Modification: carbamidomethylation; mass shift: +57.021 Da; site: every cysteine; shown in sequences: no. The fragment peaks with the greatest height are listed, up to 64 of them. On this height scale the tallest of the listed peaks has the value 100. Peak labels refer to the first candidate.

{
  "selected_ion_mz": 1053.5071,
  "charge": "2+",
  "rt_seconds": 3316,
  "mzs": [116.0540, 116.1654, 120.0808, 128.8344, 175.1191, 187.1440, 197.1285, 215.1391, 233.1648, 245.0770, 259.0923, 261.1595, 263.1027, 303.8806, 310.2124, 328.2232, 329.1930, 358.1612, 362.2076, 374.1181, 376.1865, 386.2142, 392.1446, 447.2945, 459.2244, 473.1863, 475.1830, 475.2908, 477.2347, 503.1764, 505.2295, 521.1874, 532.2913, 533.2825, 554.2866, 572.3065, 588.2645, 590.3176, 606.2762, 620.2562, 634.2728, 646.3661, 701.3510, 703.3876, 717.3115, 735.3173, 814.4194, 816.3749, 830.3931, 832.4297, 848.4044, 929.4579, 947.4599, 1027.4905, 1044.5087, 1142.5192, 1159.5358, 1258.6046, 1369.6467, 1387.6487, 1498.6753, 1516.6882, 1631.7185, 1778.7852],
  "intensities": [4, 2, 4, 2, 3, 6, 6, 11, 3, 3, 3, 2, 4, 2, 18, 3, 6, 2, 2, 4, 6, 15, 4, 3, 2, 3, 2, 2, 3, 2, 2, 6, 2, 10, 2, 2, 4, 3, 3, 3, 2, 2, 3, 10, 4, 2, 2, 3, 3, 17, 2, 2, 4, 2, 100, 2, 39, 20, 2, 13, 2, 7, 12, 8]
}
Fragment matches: {"y1 +R": 175.1191, "y3 +PG": 329.1930, "y4 +G": 386.2142, "y5 +F": 533.2825, "y6 +L": 646.3661, "y7 +G": 703.3876, "y8 +E": 832.4297, "y10 +PD": 1044.5087, "y12 +VD": 1258.6046, "y13 +E": 1387.6487, "y14 +E": 1516.6882, "y15 +D": 1631.7185, "y16 +F": 1778.7852, "b2 +LT": 215.1391, "b3 +I": 328.2232, "b4 +F": 475.2908, "b5 +D": 590.3176, "b7 +EE": 848.4044, "y8-H2O": 814.4194, "y10-NH3": 1027.4905, "y11-NH3": 1142.5192, "y13-H2O": 1369.6467, "y14-H2O": 1498.6753, "b2-H2O": 197.1285, "b3-H2O": 310.2124, "b5-H2O": 572.3065, "b6-H2O": 701.3510, "b7-H2O": 830.3931, "b8-H2O": 929.4579, "a2": 187.1440, "a4": 447.2945, "internal IF-CO": 233.1648, "internal DE": 245.0770, "internal EE": 259.0923, "internal IF": 261.1595, "internal FD": 263.1027, "internal EEV": 358.1612, "internal TIF": 362.2076, "internal DEE": 374.1181, "internal IFD": 376.1865, "internal FDE": 392.1446, "internal DEEV": 473.1863, "internal TIFD": 477.2347, "internal IFDE": 505.2295, "internal FDEE": 521.1874, "F immonium": 120.0808}
Sequences that fit:
1. LTIFDEEVDPDEGLFGPGR, 0.99
Modifications: none | Molecular formula: C94H140N22O33 | Calculated mass: 2104.9953 Da | Precursor error: +2.1 ppm | Bonds covered: 14 of 18 | Taxon: Homo sapiens | Measured neutral mass: 2105.000 Da | Residues whose order the peaks leave open: L1-T2, V8-D9, P10-D11, P17-G18

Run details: Biological source: Homo sapiens. The protein sample was treated with trypsin for digestion. The instrument in this experiment was Q Exactive; ions were fragmented by HCD.